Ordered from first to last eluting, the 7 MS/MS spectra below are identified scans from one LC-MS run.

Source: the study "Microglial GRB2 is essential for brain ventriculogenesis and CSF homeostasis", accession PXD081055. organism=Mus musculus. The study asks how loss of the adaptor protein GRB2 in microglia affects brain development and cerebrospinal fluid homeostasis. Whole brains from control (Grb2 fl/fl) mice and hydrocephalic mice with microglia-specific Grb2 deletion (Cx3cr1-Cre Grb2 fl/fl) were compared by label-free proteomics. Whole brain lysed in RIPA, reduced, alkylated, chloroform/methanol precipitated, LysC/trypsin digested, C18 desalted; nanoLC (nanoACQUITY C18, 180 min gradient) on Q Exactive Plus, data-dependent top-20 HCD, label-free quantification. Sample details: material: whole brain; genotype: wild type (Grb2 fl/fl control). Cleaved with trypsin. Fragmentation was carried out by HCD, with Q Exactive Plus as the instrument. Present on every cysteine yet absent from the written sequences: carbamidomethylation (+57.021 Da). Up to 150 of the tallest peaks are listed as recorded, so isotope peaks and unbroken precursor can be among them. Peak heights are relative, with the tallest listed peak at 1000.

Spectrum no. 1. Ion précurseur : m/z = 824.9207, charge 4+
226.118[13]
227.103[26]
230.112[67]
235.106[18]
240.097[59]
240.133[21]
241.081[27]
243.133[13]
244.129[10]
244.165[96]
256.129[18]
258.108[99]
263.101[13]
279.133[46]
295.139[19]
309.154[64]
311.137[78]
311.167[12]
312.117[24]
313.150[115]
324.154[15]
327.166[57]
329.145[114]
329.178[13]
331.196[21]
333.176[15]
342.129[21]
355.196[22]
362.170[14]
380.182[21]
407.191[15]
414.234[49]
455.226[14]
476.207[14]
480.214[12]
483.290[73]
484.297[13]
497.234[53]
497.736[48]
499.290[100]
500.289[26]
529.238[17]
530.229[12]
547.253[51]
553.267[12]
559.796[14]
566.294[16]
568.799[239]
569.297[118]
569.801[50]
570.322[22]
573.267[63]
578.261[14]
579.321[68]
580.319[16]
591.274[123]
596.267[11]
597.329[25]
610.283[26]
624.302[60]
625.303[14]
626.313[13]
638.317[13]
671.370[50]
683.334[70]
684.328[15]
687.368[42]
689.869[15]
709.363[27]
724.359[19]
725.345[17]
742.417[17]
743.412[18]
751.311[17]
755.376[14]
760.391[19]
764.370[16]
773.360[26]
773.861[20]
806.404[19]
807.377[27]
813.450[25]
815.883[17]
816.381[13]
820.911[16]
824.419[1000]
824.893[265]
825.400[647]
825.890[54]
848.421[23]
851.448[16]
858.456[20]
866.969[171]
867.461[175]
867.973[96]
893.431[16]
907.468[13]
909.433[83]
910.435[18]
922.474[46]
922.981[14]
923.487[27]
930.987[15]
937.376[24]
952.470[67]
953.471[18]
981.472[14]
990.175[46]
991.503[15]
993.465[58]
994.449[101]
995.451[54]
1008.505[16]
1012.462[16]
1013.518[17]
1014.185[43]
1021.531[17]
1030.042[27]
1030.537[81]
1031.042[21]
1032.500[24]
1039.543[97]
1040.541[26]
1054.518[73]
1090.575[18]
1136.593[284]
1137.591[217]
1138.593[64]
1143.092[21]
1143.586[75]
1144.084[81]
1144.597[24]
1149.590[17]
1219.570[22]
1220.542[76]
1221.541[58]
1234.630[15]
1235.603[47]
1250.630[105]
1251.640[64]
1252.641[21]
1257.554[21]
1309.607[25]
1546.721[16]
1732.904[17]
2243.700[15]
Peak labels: y2 +PK at 244.165, y3 +S at 331.196, y5 +PA at 499.290, y6 +A at 570.322, y7 +T at 671.370, y8 +A at 742.417, y9 +A at 813.450, y11 +PE at 1039.543, y12 +P at 1136.593, y12^2 at 568.799, y13 +N at 1250.630, y14^2 +K at 689.869, y18 at 1732.904, y18^2 at 866.969, y19^2 +Q at 930.987, y21^2 +PT at 1030.042, y23^2 +PE at 1143.092, y31^3 at 1013.518, y31^4 at 760.391, b2 +QE at 258.108, b3 +A at 329.145, b27^3 at 909.433, y11-H2O at 1021.531, y12-H2O^2 at 559.796, y18-NH3^2 at 858.456, y19-NH3^2 at 922.474, b2-H2O at 240.097, b2-NH3 at 241.081, b3-H2O at 311.137, b3-NH3 at 312.117, b6-H2O at 596.267, b7-H2O at 724.359, b7-NH3 at 725.345, b10-H2O at 993.465, b10-NH3 at 994.449, b10-H2O^2 at 497.234, b12-H2O at 1219.570, b12-NH3 at 1220.542, b12-H2O^2 at 610.283, b15-NH3 at 1546.721, b15-H2O^2 at 773.360, a2 at 230.112, int. QP at 226.118, int. PE at 227.103, int. APA at 240.133, int. AAT at 244.129, int. APS at 256.129, int. NPP at 309.154, int. PEP at 324.154, int. PTQ at 327.166, int. DPE at 342.129, int. PGTV at 355.196, int. PSTK at 414.234, int. PGTVK at 483.290, int. PGTVK iso1 at 484.297, b10-H2O^2 iso1 at 497.736, y5 iso1 at 500.289, y12^2 iso1 at 569.297, y12^2 iso2 at 569.801, b15-H2O^2 iso1 at 773.861, y19-NH3^2 iso1 at 922.981, y19-NH3^2 iso2 at 923.487, b10-NH3 iso1 at 995.451, y21^2 iso1 at 1030.537, y21^2 iso2 at 1031.042, y11 iso1 at 1040.541, y12 iso1 at 1137.591, y12 iso2 at 1138.593, y23^2 iso1 at 1143.586, y23^2 iso2 at 1144.084, b12-NH3 iso1 at 1221.541, y13 iso1 at 1251.640, y13 iso2 at 1252.641
Top candidate: QEAPSTKGPDPEPTQPGTVKNPPEAATAPASPK isolated at M+1 [98%]
PTMs: none | Intensity explained: 49% | Stretches of unproven order: Q1-E2, P4-D10, P11-E12, P13-T14, P16-V19, P23-E24, P29-A30, P32-K33

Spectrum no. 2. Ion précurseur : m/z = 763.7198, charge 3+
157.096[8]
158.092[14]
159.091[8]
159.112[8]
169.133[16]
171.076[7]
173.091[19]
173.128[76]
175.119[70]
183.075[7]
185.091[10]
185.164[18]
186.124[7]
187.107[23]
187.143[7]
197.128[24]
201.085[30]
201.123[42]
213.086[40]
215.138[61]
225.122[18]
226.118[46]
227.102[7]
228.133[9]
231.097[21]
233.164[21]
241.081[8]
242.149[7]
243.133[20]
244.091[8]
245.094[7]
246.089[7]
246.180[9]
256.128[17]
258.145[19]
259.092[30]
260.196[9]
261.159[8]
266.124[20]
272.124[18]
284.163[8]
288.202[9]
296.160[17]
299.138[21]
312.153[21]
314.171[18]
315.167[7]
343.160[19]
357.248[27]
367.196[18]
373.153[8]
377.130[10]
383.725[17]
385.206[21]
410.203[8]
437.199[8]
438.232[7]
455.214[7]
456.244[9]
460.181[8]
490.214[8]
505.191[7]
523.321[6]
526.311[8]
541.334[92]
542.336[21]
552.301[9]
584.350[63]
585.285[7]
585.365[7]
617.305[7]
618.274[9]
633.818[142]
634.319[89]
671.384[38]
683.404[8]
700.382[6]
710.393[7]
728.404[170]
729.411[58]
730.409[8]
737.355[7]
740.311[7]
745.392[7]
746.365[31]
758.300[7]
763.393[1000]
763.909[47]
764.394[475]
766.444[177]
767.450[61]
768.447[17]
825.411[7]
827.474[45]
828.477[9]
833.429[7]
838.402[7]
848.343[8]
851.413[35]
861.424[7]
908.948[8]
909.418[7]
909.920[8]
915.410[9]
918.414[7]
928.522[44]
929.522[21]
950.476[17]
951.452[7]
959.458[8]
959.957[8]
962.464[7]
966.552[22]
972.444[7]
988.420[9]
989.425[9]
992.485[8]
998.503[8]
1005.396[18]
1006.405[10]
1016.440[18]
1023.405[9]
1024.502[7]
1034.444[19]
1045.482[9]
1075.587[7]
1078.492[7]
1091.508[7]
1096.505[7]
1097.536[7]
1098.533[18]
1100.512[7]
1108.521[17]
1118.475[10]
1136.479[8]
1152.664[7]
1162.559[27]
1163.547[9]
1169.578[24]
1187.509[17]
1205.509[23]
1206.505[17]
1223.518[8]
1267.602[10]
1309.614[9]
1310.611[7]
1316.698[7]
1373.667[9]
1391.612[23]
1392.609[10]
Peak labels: y1 +R at 175.119, y2 +L at 288.202, y5 +PAQ at 584.350, y6 +S at 671.384, y7 +G at 728.404, y8 +V at 827.474, y9 +T at 928.522, y10 +F at 1075.587, y13 +PGS at 1316.698, b2 +EA at 201.085, b3 +L at 314.171, b4 +A at 385.206, b5 +A at 456.244, b10 at 972.444, y1-NH3 at 158.092, y5-NH3^2 at 284.163, y7-H2O at 710.393, b2-H2O at 183.075, b3-H2O at 296.160, b4-H2O at 367.196, b5-H2O at 438.232, b8-CH4SO at 764.394, a2 at 173.091, int. SPA at 256.128, int. TVG at 258.145, int. PM(+15.99)Q at 373.153, int. PM(+15.99)QS at 460.181, y7 iso1 at 729.411, y7 iso2 at 730.409, y8 iso1 at 828.477, y9 iso1 at 929.522
Top candidate: EALAAPM(+15.99)QSGPGSFTVGSPAQLR isolated at M+1 [99%]
PTMs: oxidation on M7 | Intensity explained: 29% | Stretches of unproven order: E1-A2, P6-G10, P11-S13, P19-Q21

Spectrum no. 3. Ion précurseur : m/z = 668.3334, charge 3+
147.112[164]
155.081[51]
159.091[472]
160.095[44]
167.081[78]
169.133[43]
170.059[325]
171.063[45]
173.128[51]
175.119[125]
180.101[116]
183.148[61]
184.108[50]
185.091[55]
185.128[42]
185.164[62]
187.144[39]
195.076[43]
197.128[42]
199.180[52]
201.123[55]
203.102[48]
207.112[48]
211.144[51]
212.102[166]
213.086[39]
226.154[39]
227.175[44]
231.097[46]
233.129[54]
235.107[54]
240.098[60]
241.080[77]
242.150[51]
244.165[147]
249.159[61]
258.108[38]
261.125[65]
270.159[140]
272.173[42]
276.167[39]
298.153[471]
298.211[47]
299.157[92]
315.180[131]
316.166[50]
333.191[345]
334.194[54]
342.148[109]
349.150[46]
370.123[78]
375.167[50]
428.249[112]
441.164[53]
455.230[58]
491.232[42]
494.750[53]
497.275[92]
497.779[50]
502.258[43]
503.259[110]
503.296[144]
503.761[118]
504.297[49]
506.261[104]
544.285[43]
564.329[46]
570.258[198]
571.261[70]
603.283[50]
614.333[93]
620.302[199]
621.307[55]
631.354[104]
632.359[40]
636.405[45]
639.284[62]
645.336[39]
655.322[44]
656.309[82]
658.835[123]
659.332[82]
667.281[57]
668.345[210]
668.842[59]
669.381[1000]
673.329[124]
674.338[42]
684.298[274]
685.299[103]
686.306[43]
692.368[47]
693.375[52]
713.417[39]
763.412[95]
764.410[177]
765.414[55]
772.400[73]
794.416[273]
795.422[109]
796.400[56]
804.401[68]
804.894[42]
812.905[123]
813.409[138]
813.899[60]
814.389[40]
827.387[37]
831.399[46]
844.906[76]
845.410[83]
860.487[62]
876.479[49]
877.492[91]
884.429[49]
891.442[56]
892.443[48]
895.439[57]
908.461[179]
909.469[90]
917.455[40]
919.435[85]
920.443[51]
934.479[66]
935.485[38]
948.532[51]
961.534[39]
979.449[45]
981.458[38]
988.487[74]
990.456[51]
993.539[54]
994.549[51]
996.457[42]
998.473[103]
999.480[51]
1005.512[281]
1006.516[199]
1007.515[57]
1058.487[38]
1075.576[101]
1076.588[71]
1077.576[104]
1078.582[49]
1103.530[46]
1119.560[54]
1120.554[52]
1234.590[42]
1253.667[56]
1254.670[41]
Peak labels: y1 +K at 147.112, y2 +W at 333.191, y4 +GI at 503.296, y5 +Q at 631.354, y6 +Y at 794.416, y7 +N at 908.461, y8 +P at 1005.512, y8^2 at 503.259, y9 +N at 1119.560, y10 +D at 1234.590, y14^2 at 844.906, b2 +WK at 315.180, b7 at 884.429, b8 +N at 998.473, y2-NH3 at 316.166, y5-NH3 at 614.333, y8-NH3 at 988.487, y8-NH3^2 at 494.750, y14-CH4SO^2 at 812.905, b2-NH3 at 298.153, b8-CH4SO at 934.479, b8-NH3^2 at 491.232, b14-NH3^2 at 827.387, int. PPM(+15.99) at 342.148, int. YQG at 349.150, int. PNY at 375.167, int. PPM(+15.99)I at 455.230, int. PPM(+15.99)ID at 570.258, int. PNYQGI at 673.329, int. PPM(+15.99)IDN at 684.298, imm(W) at 159.091, imm(W) iso1 at 160.095, b2-NH3 iso1 at 299.157, y2 iso1 at 334.194, y8^2 iso1 at 503.761, y4 iso1 at 504.297, int. PPM(+15.99)ID iso1 at 571.261, y5 iso1 at 632.359, int. PNYQGI iso1 at 674.338, int. PPM(+15.99)IDN iso1 at 685.299, int. PPM(+15.99)IDN iso2 at 686.306, y6 iso1 at 795.422, y14-CH4SO^2 iso1 at 813.409, y14^2 iso1 at 845.410, y7 iso1 at 909.469, b8-CH4SO iso1 at 935.485, b8 iso1 at 999.480, y8 iso1 at 1006.516, y8 iso2 at 1007.515, y9 iso1 at 1120.554
Top candidate: WKPPM(+15.99)IDNPNYQGIWK [99%]
PTMs: oxidation on M5 | Intensity explained: 43% | Stretches of unproven order: W1-K2, P3-I6, G13-I14

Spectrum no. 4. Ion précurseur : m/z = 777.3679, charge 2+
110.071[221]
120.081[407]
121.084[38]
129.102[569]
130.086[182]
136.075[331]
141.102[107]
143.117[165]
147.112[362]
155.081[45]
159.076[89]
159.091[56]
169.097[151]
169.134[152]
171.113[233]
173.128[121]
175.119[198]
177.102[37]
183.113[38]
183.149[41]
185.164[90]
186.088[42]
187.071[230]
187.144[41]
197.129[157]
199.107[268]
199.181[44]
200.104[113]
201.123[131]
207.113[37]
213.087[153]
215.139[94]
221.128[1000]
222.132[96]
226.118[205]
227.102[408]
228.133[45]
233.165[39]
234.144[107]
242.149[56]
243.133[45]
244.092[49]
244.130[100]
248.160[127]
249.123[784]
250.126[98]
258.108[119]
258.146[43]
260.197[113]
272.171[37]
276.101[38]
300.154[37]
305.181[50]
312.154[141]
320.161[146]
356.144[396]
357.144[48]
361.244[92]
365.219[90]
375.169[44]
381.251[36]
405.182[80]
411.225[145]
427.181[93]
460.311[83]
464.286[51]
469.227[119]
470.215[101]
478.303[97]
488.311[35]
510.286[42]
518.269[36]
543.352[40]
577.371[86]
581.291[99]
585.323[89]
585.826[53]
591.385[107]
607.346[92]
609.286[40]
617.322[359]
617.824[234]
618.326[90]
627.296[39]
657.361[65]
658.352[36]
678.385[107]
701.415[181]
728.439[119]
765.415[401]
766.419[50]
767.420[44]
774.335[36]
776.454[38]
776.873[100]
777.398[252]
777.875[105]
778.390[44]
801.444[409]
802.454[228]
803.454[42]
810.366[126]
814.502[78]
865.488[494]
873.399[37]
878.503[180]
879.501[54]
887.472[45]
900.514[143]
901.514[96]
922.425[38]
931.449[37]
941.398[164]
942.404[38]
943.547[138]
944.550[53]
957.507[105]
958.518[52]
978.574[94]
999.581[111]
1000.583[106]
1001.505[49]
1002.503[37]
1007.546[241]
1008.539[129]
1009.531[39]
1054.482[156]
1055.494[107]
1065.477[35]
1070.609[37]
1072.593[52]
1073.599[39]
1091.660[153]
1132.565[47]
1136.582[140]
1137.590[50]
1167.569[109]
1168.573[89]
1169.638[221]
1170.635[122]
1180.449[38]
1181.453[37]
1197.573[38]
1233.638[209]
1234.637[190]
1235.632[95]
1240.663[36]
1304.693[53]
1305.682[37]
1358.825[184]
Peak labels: y1 +K at 147.112, y3 +SA at 305.181, y5 +FE at 581.291, y7 +ND at 810.366, y8 +M at 941.398, y9 +L at 1054.482, y10 +L at 1167.569, b2 +GE at 187.071, b3 +A at 258.108, y1-H2O at 129.102, y1-NH3 at 130.086, y2-NH3 at 201.123, a2 at 159.076, imm(F) at 120.081, imm(F) iso1 at 121.084, y8 iso1 at 942.404, y9 iso1 at 1055.494, y10 iso1 at 1168.573
Top candidate: GEAQLLMNDFESAK isolated at M+1 [85%]
PTMs: none | Intensity explained: 16% | Stretches of unproven order: G1-E2, N8-D9, F10-E11, S12-A13

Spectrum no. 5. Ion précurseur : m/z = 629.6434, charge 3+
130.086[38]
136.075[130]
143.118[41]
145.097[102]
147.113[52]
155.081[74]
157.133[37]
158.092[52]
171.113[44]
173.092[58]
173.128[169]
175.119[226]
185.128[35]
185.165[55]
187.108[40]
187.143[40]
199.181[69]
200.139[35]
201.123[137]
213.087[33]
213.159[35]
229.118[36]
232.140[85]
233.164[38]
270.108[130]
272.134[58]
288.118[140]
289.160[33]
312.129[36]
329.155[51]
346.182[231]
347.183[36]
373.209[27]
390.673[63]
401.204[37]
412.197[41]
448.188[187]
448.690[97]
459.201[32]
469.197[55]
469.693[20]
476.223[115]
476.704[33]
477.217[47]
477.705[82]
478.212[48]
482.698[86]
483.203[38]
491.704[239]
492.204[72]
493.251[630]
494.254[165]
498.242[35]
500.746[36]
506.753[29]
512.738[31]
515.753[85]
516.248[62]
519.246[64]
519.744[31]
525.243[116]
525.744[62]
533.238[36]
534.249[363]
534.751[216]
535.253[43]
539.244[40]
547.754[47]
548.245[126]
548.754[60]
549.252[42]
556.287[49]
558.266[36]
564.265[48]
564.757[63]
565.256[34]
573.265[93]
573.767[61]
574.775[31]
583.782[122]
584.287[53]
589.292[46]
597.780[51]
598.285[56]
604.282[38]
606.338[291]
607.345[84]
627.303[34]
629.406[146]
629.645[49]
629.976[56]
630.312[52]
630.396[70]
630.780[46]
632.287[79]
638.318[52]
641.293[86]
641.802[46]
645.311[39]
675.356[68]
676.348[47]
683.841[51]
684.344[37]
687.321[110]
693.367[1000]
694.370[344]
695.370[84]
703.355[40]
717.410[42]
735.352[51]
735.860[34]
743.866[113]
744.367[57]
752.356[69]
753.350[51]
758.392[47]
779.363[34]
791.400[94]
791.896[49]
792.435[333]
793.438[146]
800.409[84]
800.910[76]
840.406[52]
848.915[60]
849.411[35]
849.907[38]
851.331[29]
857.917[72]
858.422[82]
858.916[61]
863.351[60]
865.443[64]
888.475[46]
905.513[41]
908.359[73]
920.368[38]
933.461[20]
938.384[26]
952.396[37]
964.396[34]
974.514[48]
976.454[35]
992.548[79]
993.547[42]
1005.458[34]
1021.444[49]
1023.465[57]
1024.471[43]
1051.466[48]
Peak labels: y1 +R at 175.119, y2 +N at 289.160, y3 +G at 346.182, y4 +F at 493.251, y5 +L at 606.338, y6 +S at 693.367, y7 +V at 792.435, y8 +L at 905.513, y9 +S at 992.548, y10^2 +D(+37.95) at 573.265, y12^2 +LD at 687.321, y13^2 +L at 743.866, y14^2 +L at 800.409, y15^2 +D at 857.917, b2 +AT at 173.092, b3 +D at 288.118, b4 +L at 401.204, y1-NH3 at 158.092, y2-NH3 at 272.134, y3-NH3 at 329.155, y4-NH3 at 476.223, y6-H2O at 675.356, y6-NH3 at 676.348, y10-H2O^2 at 564.265, y10-NH3^2 at 564.757, y13-NH3^2 at 735.352, y14-H2O^2 at 791.400, y15-H2O^2 at 848.915, b2-H2O at 155.081, b3-H2O at 270.108, b9-H2O at 964.396, a2 at 145.097, a4 at 373.209, precursor^3 at 629.645, int. SL-CO at 173.128, int. LV-CO at 185.165, int. VS at 187.108, int. SL at 201.123, int. LV at 213.159, int. DL at 229.118, y3 iso1 at 347.183, y4 iso1 at 494.254, y10-NH3^2 iso1 at 565.256, y10^2 iso1 at 573.767, y5 iso1 at 607.345, precursor^3 iso1 at 629.976, precursor^3 iso2 at 630.312, y6 iso1 at 694.370, y6 iso2 at 695.370, y13-NH3^2 iso1 at 735.860, y13^2 iso1 at 744.367, y14-H2O^2 iso1 at 791.896, y7 iso1 at 793.438, y14^2 iso1 at 800.910, y15-H2O^2 iso1 at 849.411, y15-H2O^2 iso2 at 849.907, y15^2 iso1 at 858.422, y15^2 iso2 at 858.916, y9 iso1 at 993.547
Top candidate: ATDLLLDDSLVSLFGNR with a calcium ion in place of two protons (+37.947 Da) (unlocalised) [90%]

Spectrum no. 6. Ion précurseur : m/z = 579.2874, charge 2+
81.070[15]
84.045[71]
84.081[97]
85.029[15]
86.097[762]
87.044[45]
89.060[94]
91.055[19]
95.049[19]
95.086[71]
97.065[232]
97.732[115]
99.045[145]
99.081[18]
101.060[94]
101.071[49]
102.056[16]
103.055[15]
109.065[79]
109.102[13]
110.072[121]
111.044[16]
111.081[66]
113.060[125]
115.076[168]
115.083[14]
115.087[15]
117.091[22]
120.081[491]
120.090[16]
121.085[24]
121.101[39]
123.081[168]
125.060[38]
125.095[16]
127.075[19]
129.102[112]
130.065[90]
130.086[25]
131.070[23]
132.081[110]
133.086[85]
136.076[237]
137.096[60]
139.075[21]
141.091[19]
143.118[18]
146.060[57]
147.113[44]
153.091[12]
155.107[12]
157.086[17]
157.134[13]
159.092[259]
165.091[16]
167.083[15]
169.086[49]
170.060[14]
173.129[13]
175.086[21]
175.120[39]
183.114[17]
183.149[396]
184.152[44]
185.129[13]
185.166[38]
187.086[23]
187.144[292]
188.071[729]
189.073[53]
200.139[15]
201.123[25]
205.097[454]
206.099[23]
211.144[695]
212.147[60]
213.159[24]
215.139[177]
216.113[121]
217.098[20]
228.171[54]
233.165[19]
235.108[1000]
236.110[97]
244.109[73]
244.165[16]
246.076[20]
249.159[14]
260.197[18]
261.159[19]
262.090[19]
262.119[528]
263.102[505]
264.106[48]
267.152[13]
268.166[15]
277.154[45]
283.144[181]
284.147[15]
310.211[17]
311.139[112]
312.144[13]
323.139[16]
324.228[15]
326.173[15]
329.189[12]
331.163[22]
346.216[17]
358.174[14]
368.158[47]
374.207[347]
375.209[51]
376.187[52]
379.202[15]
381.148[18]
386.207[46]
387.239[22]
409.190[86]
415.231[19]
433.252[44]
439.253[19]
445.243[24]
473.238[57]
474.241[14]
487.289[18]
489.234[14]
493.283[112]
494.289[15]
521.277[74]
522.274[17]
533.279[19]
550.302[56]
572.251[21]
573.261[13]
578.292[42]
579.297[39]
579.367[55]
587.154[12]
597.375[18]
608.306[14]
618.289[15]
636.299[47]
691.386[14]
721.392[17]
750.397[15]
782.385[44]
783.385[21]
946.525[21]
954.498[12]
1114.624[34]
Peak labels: y1 +W at 205.097, y2 +G at 262.119, y3 +F at 409.190, y4 +Y at 572.251, y6 +PL at 782.385, b2 +DF at 263.102, b3 +L at 376.187, b4 +P at 473.238, y1-H2O at 187.086, y2-H2O at 244.109, b3-H2O at 358.174, a2 at 235.108, a4 at 445.243, int. LPL at 324.228, int. YFG at 368.158, int. PLY at 374.207, int. LPLY at 487.289, int. PLYF at 521.277, imm(L/I) at 86.097, imm(F) at 120.081, imm(Y) at 136.076, imm(W) at 159.092, imm(F) iso1 at 121.085, y1 iso1 at 206.099, a2 iso1 at 236.110, b2 iso1 at 264.106, int. PLY iso1 at 375.209, b4 iso1 at 474.241, y6 iso1 at 783.385
Top candidate: DFLPLYFGW [99%]
PTMs: none | Intensity explained: 43% | Stretches of unproven order: D1-F2

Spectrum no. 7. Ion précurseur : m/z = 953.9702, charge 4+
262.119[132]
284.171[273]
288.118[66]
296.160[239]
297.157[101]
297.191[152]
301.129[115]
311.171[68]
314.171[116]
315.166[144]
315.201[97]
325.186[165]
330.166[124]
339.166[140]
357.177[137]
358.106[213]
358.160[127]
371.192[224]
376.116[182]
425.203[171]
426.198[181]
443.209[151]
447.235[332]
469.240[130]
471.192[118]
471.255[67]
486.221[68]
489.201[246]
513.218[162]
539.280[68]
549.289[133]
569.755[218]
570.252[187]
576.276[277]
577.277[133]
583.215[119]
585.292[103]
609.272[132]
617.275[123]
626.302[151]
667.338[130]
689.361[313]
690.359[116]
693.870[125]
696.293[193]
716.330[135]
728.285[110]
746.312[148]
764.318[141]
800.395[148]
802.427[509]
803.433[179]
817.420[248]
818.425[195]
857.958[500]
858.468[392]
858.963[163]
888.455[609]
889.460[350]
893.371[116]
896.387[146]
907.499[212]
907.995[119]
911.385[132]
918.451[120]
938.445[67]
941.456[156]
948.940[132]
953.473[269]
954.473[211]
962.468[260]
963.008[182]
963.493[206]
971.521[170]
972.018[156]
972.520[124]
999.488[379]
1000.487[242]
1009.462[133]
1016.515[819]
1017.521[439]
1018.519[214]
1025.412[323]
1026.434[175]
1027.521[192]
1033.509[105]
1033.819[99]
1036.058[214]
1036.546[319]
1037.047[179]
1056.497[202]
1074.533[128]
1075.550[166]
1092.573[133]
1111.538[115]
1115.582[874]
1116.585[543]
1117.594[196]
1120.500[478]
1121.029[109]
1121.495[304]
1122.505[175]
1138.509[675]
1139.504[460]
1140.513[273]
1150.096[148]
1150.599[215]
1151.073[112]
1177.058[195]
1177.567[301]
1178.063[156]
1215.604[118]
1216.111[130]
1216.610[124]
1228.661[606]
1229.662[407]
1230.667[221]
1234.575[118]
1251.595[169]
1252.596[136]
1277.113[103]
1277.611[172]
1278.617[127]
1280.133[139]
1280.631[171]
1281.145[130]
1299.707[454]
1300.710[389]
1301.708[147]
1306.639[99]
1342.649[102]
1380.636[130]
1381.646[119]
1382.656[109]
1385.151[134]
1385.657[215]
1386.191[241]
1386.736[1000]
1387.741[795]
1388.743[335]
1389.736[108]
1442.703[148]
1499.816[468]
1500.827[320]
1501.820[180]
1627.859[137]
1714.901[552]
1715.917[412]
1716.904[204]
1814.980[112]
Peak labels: y2 +HK at 284.171, y3 +Y at 447.235, y4 +E at 576.276, y5 +L at 689.361, y6 +Q at 817.420, y7 +A at 888.455, y8 +Q at 1016.515, y9 +V at 1115.582, y10 +L at 1228.661, y11 +A at 1299.707, y12 +S at 1386.736, y12^2 at 693.870, y13 +L at 1499.816, y14 +Q at 1627.859, y15 +S at 1714.901, y15^2 at 857.958, y16^2 +V at 907.499, y17^2 +Q at 971.521, y18^2 +E at 1036.058, y19^2 +I at 1092.573, y20^2 +D at 1150.096, y21^2 +M at 1215.604, y22^2 +E at 1280.133, b3 +EIA at 314.171, b4 +E at 443.209, b6 +SS at 617.275, b7 +M(+15.99) at 764.318, b8 +F at 911.385, b9 +N at 1025.412, b10 +L at 1138.509, b11 +L at 1251.595, b12 +E at 1380.636, y6-NH3 at 800.395, y8-NH3 at 999.488, y9-H2O^2 at 549.289, y17-NH3^2 at 963.008, y18-NH3^2 at 1027.521, b3-H2O at 296.160, b4-H2O at 425.203, b7-H2O at 746.312, b8-H2O at 893.371, b10-H2O at 1120.500, b11-NH3 at 1234.575, int. FN at 262.119, int. AES at 288.118, int. QVS-H2O at 297.157, int. YH at 301.129, int. QVS at 315.166, int. EQV-H2O at 339.166, int. EQV at 357.177, int. EMD-H2O at 358.106, int. DIE at 358.160, int. IEQ at 371.192, int. EMD at 376.116, int. DIEQ at 486.221, int. LEMD at 489.201, y4 iso1 at 577.277, y5 iso1 at 690.359, y6 iso1 at 818.425, y7 iso1 at 889.460, y16^2 iso1 at 907.995, y17^2 iso1 at 972.018, y17^2 iso2 at 972.520, y8-NH3 iso1 at 1000.487, y8 iso1 at 1017.521, y8 iso2 at 1018.519, y9 iso1 at 1116.585, y9 iso2 at 1117.594, b10-H2O iso1 at 1121.495, b10-H2O iso2 at 1122.505, b10 iso1 at 1139.504, b10 iso2 at 1140.513, y20^2 iso1 at 1150.599, y21^2 iso1 at 1216.111, y21^2 iso2 at 1216.610, y10 iso1 at 1229.662, y10 iso2 at 1230.667, b11 iso1 at 1252.596, y22^2 iso1 at 1280.631, y11 iso1 at 1300.710, y11 iso2 at 1301.708, b12 iso1 at 1381.646, b12 iso2 at 1382.656, y12 iso1 at 1387.741, y12 iso2 at 1388.743, y12 iso3 at 1389.736, y13 iso1 at 1500.827, y13 iso2 at 1501.820, y15 iso1 at 1715.917
Top candidate: EIAESSM(+15.99)FNLLEMDIEQVSQLSALVQAQLEYHK isolated at M+3 [99%]
PTMs: oxidation on M7 | Intensity explained: 70% | Stretches of unproven order: E1-A3, H32-K33